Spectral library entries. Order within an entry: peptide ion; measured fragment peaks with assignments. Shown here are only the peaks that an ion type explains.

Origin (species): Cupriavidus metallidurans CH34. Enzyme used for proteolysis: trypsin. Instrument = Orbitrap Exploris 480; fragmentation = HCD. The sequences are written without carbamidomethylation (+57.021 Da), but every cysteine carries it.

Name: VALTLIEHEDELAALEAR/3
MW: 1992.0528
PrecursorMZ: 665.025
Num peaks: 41
157.134 20 int. AL-CO
171.113 100 b2
175.119 27 y1
185.129 17 int. AL
187.143 25 int. LT-CO
197.128 16 int. LT-H2O
199.180 20 int. LI-CO
215.138 61 int. LT
227.174 10 int. LI
243.134 18 int. IE
246.156 52 y2
249.098 9 int. EH-H2O
267.108 21 int. EH
268.165 14 int. ALT-H2O
284.198 14 b3
286.175 17 int. ALT
310.211 21 int. LTL-H2O
328.222 11 int. LTL
375.198 19 y3
488.281 27 y4
559.319 53 y5
627.310 39 y11++
630.357 67 y6
682.820 10 y12-H2O++
691.836 16 y12++
743.449 25 y7
748.371 18 y13++
804.915 18 y14++
855.434 25 y15++
872.486 23 y8
911.977 18 y16++
947.498 13 y17++
987.511 39 y9
1098.541 10 y10-H2O
1116.546 59 y10
1121.590 14 b10
1250.617 19 b11
1253.607 47 y11
1382.645 37 y12
1495.746 10 y13
1496.737 12 y13 13C
Posterior probability: 0.99

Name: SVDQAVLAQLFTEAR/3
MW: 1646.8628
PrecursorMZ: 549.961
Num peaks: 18
159.112 79 a2
171.113 11 int. AV
175.119 23 y1
187.107 23 b2
200.104 15 int. QA
244.093 32 int. DQ
246.156 35 y2
315.131 40 int. DQA
375.195 16 y3
476.243 51 y4
483.221 23 b5-H2O
600.297 11 b6
623.315 100 y5
736.399 53 y6
847.445 13 y7-NH3
864.461 27 y7
935.492 31 y8
1048.585 14 y9
Posterior probability: 0.99

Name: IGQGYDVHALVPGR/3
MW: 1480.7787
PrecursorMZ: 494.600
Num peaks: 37
157.133 7 int. AL-CO
158.093 5 y1-NH3
171.113 19 b2
175.119 25 y1
185.128 8 int. AL
186.087 22 int. GQ
193.097 9 int. GY-CO
209.103 10 int. HA
221.091 6 int. GY
232.140 6 y2
237.134 13 int. VH
243.109 12 int. GQG
308.172 4 int. VHA
312.166 19 y3-NH3
322.186 6 int. HAL
329.193 100 y3
336.119 18 int. GYD
352.161 4 int. DVH
375.224 41 y7++
421.258 10 int. VHAL
423.197 4 int. DVHA
424.759 11 y8++
428.261 29 y4
482.269 6 y9++
541.345 46 y5
563.803 5 y10++
592.313 15 y11++
612.382 87 y6
647.831 9 y12-NH3++
676.340 5 y13-NH3++
684.853 15 y13++
749.441 63 y7
848.510 17 y8
941.444 6 b9
963.535 22 y9
1126.592 4 y10
1183.618 15 y11
Posterior probability: 0.99